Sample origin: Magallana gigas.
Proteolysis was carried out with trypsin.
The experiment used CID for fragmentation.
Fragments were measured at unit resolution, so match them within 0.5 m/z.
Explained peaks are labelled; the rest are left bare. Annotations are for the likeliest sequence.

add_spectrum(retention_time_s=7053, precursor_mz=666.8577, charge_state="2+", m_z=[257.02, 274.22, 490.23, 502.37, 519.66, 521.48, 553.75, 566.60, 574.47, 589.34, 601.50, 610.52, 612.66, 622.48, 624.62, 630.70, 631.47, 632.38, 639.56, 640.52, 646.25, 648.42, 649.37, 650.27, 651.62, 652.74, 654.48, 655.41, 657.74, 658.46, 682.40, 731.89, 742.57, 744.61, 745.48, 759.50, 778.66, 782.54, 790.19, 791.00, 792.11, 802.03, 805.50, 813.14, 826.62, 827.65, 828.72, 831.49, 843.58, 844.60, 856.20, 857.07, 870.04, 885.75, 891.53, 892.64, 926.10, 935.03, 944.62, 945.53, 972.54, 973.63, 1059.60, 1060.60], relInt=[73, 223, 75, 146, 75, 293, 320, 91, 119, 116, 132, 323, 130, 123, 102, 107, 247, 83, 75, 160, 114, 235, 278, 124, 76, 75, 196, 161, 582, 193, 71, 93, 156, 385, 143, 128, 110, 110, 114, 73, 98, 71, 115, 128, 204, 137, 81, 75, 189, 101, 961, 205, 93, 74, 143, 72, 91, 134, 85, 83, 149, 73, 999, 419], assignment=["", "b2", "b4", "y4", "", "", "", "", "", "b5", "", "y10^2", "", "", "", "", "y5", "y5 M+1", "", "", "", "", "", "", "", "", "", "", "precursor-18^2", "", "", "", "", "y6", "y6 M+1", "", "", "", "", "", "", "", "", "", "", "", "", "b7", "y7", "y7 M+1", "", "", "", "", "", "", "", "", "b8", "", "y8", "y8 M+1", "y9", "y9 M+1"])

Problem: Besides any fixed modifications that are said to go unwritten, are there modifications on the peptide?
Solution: Yes, report carbamidomethylation on C2.

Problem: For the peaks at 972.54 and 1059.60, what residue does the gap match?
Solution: Delta = 87.06; match: serine (S) (residue mass 87.03).

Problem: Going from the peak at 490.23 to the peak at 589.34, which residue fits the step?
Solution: A gap of 99.11 fits valine (V), residue mass 99.07.

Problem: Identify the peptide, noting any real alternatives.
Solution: IC[Carbamidomethyl]SEVLELLEK
Reliability: confident

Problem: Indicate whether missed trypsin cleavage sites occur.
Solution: Count: 0.